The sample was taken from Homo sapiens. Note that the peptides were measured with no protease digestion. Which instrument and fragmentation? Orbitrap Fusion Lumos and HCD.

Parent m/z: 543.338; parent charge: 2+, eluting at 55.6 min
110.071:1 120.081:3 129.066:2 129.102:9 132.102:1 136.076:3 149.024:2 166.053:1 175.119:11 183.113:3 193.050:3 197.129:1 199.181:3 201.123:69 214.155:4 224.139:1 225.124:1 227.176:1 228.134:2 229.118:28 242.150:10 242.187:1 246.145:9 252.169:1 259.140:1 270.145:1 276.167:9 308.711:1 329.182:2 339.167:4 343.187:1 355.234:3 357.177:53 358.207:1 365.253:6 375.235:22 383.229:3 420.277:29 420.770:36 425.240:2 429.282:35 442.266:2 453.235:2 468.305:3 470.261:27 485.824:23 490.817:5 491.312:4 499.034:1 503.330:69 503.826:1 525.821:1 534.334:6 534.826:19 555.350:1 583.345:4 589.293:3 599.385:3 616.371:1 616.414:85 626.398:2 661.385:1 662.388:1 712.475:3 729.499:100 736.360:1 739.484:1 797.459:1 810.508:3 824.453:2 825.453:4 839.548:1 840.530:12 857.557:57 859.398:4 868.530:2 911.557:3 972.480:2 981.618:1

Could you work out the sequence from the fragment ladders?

The precursor appears at m/z 543.338 with charge 2+; its neutral mass is 1084.661 Da.

Start at 19.018 (water plus a proton) and follow the y series from the C-terminus:
y1 175.119: +156.101 = R
y2 276.167: +101.048 = T
y3 375.235: +99.068 = V
y4 503.330: +128.095 = K
y5 616.414: +113.084 = L/I
y6 729.499: +113.085 = L/I
y7 857.557: +128.058 = Q
Remainder from the last y ion to MH+: 228.11 = a gap consistent with D + L/I, or E + V, or M + P

b-ion ladder, read starting at the N-terminus, from a single proton (1.007):
b2 229.118: +228.111 = a gap consistent with D + L/I, or E + V, or M + P
b3 357.177: +128.059 = Q
b4 470.261: +113.084 = L/I
b5 583.345: +113.084 = L/I
b7 810.508: +227.163 = a gap consistent with K + V
b8 911.557: +101.049 = T
(MH+ - H2O) less the final b ion: 156.10 = R

Putting the steps together: {228.111}QLLKVTR. This is not a full sequence. L is written for L/I.

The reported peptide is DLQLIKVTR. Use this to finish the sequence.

Gap 228.111 -> DL (228.111)
Whole peptide: calculated 1084.660 Da, measured 1084.661.

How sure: 99%
Peak annotations: y(6) at 729.499, y(5) at 616.414, y(4) at 503.330, a(2) at 201.123, y(7) at 857.557, b(3) at 357.177, y(7)-NH3^2 at 420.770, y(7)^2 at 429.282, y(7)-H2O^2 at 420.277, b(2) at 229.118, b(4) at 470.261, y(8)^2 at 485.824, y(3) at 375.235, p-NH3^2 at 534.826, y(7)-NH3 at 840.530, y(1) at 175.119, internal LQ at 242.150, y(2) at 276.167, y(6)^2 at 365.253, p-H2O^2 at 534.334, internal LQ-CO at 214.155, b(5) at 583.345, b(3)-H2O at 339.167, internal LI-CO at 199.181, b(7) at 810.508, y(5)-NH3 at 599.385, y(6)-NH3 at 712.475, internal LQL at 355.234, b(8) at 911.557, b(4)-NH3 at 453.235, a(3) at 329.182, a(4) at 442.266, internal IK at 242.187, y(7)-H2O at 839.548, y(5)^2 at 308.711, internal LI at 227.176, y(4)^2 at 252.169, a(5) at 555.350, y(2)-NH3 at 259.140, y(3)-NH3 at 358.207